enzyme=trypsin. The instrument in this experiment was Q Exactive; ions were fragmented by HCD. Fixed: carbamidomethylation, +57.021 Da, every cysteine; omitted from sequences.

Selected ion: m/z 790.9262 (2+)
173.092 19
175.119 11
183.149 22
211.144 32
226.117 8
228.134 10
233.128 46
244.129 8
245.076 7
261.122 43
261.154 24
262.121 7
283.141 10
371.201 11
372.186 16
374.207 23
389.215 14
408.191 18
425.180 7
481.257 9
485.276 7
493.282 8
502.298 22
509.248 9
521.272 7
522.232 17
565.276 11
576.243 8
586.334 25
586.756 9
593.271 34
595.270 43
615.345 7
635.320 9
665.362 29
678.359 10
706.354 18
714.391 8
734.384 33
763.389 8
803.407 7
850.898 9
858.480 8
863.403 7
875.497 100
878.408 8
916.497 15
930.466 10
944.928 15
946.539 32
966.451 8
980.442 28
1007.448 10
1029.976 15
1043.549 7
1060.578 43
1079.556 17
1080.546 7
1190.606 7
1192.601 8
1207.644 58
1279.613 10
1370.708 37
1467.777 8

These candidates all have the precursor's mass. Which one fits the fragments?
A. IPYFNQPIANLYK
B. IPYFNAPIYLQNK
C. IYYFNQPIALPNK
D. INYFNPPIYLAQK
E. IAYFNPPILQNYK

Choose B, IPYFNAPIYLQNK.

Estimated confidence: almost certain, 99%
Ion assignments: 261.154 -> y2; 389.215 -> y3; 502.298 -> y4; 665.362 -> y5; 875.497 -> y7; 946.539 -> y8; 1060.578 -> y9; 1207.644 -> y10; 1370.708 -> y11; 734.384 -> y12^2; 211.144 -> b2; 374.207 -> b3; 521.272 -> b4; 635.320 -> b5; 706.354 -> b6; 803.407 -> b7; 916.497 -> b8; 1079.556 -> b9; 244.129 -> y2-NH3; 371.201 -> y3-H2O; 372.186 -> y3-NH3; 485.276 -> y4-NH3; 1043.549 -> y9-NH3; 183.149 -> a2; 493.282 -> a4; 678.359 -> a6; 233.128 -> internal-PY-CO; 261.122 -> internal-PY; 262.121 -> internal-FN; 283.141 -> internal-NAP; 408.191 -> internal-PYF; 425.180 -> internal-YFN; 522.232 -> internal-PYFN; 593.271 -> internal-PYFNA